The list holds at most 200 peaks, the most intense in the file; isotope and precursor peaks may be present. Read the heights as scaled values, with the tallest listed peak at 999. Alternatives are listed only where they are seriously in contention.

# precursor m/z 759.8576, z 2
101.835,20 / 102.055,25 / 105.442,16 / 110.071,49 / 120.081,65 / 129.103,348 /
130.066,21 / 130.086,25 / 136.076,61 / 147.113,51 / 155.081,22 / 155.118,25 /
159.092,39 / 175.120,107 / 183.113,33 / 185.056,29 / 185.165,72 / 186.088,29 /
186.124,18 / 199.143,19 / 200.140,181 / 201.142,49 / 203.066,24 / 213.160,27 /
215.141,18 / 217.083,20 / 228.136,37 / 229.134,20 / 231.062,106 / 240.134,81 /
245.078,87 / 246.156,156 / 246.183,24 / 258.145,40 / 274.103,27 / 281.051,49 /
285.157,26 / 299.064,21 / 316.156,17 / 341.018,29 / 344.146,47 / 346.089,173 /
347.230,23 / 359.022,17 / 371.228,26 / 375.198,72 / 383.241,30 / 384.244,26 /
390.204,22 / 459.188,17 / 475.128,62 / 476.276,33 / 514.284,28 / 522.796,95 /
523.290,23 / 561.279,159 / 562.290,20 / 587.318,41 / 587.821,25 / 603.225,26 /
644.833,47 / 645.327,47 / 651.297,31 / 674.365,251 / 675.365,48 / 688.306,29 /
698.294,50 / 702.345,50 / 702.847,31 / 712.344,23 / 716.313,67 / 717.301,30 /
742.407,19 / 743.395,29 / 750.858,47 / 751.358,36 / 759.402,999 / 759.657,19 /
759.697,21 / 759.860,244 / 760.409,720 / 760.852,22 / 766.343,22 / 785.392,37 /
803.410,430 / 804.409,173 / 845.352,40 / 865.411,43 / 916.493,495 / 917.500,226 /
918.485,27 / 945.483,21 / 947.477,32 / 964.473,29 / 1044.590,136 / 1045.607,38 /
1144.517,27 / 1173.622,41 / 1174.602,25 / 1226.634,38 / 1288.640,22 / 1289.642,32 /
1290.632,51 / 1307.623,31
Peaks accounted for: 175.12 y1 +R; 246.16 y2 +A; 375.20 y3 +E; 561.28 y4 +W; 674.37 y5 +L; 803.41 y6 +E; 916.49 y7 +L; 1044.59 y8 +K; 522.80 y8(2+); 1173.62 y9 +E; 587.32 y9(2+); 1288.64 y10 +D; 644.83 y10(2+); 702.35 y11(2+) +D; 231.06 b2 +DD; 346.09 b3 +D; 475.13 b4 +E; 603.23 b5 +K; 716.31 b6 +L; 845.35 b7 +E; 1144.52 b9 +LW; 229.13 y2-17; 785.39 y6-18; 514.28 y8-17(2+); 698.29 b6-18; 203.07 a2; 750.86 precursor-18(2+); 759.86 precursor(2+); 217.08 DE-28 internal; 240.13 EK-18 internal; 245.08 DE internal; 258.15 EK internal; 371.23 EKL internal; 102.06 E immonium; 159.09 W immonium; 587.82 y9(2+)+i; 675.37 y5+i; 702.85 y11(2+)+i; 751.36 precursor-18(2+)+i; 804.41 y6+i; 917.50 y7+i; 1289.64 y10+i
Peptide matches:
  DDDEKLELWEAR (confidence 0.99)
Calculated mass: 1517.6998 Da
Mass error: +0.6 ppm
Bond coverage: 11 of 11
Source protein: D-lactate dehydrogenase [cytochrome] 1, mitochondrial (DLD1, P32891)
Organism: Saccharomyces cerevisiae
Measured neutral mass: 1517.701 Da

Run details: Sample source (organism): Saccharomyces cerevisiae. Protease: trypsin. Method used for fragmentation: HCD.